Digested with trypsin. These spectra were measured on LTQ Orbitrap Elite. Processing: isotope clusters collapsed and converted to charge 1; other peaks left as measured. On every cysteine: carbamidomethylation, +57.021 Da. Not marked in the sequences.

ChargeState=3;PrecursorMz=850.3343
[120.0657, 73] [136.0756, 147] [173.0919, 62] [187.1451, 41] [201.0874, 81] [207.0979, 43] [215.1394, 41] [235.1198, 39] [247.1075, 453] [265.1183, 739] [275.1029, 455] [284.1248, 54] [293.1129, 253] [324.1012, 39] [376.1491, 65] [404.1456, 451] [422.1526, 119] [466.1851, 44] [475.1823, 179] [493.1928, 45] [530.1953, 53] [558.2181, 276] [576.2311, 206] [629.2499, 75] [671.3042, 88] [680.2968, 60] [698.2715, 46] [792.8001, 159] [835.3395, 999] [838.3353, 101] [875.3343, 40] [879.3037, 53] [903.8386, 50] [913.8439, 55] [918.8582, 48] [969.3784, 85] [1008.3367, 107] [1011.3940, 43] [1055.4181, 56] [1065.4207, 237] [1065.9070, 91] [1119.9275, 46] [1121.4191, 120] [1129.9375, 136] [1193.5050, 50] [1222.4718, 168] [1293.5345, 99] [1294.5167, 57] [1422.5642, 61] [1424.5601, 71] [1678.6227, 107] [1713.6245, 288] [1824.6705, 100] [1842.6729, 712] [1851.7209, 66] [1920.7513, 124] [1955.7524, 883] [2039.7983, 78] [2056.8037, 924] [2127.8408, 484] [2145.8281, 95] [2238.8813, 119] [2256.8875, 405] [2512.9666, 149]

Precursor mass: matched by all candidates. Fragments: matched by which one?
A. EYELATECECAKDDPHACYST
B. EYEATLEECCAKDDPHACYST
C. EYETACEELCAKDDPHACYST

B
Number of matched b and y ions: 12 for A, 15 for B and 11 for C.

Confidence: firm, 99%
Annotation:
y1 120.0657
Y immonium 136.0756
AT internal 173.0919
TL-CO internal 187.1451
EA internal 201.0874
y2 207.0979
TL internal 215.1394
PH internal 235.1198
a2 265.1183
b2-H2O 275.1029
b2 293.1129
CY internal 324.1012
b3-H2O 404.1456
b3 422.1526
PHAC internal 466.1851
b4-H2O 475.1823
b4 493.1928
y4 530.1953
b5-H2O 576.2311
PHACY internal 629.2499
y13++ 792.8001
y7 835.3395
y16-H2O++ 969.3784
y18-H2O++ 1055.4181
y19-H2O++ 1119.9275
y12 1424.5601
y14 1713.6245
y15-H2O 1824.6705
y15 1842.6729
y16 1955.7524
y17-NH3 2039.7983
y17 2056.8037
y18 2127.8408
y19-H2O 2238.8813
y19 2256.8875